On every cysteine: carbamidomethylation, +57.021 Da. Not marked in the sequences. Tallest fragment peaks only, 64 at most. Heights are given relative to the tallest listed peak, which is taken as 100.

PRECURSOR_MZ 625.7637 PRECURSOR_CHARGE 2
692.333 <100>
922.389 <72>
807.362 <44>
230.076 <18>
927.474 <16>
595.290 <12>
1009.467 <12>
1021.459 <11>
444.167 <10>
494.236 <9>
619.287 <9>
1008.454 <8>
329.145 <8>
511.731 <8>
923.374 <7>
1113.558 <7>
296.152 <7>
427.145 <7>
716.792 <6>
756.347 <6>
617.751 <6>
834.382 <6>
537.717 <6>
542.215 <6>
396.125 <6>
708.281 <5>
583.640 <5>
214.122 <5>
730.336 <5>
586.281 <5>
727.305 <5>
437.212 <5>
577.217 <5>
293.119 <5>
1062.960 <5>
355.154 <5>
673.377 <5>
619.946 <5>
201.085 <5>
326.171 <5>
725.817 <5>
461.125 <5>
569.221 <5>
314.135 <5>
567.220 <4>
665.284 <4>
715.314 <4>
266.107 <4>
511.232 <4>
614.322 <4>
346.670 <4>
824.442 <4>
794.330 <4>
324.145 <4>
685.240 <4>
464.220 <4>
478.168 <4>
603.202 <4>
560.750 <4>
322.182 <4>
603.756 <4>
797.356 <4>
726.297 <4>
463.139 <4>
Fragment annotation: 230.076: b(2), 314.135: int. DPT, 322.182: y(2), 329.145: b(3), 346.670: y(6)^2+, 427.145: b(4)-NH3, 437.212: y(3), 444.167: b(4), 494.236: y(4), 511.232: y(9)^2+, 595.290: y(5), 692.333: y(6), 807.362: y(7), 922.389: y(8), 1021.459: y(9)
Peptide matches: {"DNVDDPTGN(deam)FR": "95%"}
Calculated mass: 1249.5211 Da
Precursor error: -6.6 ppm
Share of listed intensity explained: 54%
Bonds covered: 8 of 10
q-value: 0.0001
Protein: Vesicular integral-membrane protein VIP36 (LMAN2, Q12907)
Protein positions: 304-314
Species: Homo sapiens
Observed mass: 1249.513 Da

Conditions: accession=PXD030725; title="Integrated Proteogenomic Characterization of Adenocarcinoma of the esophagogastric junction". The analysed material came from Homo sapiens. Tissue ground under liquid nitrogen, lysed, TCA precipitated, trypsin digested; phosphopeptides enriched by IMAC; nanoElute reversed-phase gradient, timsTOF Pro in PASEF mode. Experimental condition: material: esophagogastric junction tissue. Cleavage enzyme: trypsin.